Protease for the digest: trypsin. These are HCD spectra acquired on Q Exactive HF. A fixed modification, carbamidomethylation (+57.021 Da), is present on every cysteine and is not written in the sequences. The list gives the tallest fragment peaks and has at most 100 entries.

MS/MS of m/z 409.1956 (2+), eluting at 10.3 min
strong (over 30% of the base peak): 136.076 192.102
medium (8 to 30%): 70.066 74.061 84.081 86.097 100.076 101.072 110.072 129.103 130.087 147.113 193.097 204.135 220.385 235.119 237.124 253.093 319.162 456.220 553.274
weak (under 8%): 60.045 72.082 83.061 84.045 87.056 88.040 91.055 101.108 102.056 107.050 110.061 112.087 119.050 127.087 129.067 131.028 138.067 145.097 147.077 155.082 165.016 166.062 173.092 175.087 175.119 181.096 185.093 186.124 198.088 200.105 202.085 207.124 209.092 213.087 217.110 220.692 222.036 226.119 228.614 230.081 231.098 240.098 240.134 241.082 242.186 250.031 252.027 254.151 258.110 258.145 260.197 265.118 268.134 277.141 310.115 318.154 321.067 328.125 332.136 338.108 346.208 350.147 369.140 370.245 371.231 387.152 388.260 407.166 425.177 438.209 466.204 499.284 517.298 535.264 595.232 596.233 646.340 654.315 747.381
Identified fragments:
136.076 → Imm-Y
84.081 → Imm-K-NH3
129.103 → y1-H2O
237.124 → a2
70.066 → Imm-P
147.113 → y1
110.072 → Imm-H
456.220 → y4
553.274 → y5
319.162 → y3
130.087 → y1-NH3
204.135 → y2
74.061 → Imm-T
350.147 → internal-PHD
277.141 → y5²⁺
265.118 → b2
438.209 → y4-H2O
535.264 → y5-H2O
88.040 → Imm-D
186.124 → y2-H2O
228.614 → y4²⁺
101.108 → Imm-K
407.166 → internal-PHDG
268.134 → y5-H2O²⁺
654.315 → y6
310.115 → internal-HDG
Proposed peptide: YTPHDGK (99%)
Formula: C36H52N10O12
Monoisotopic mass: 816.3766 Da
Intensity explained: 50%
Cleavages seen: 6 of 6
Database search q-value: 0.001
Order not shown by the fragments: none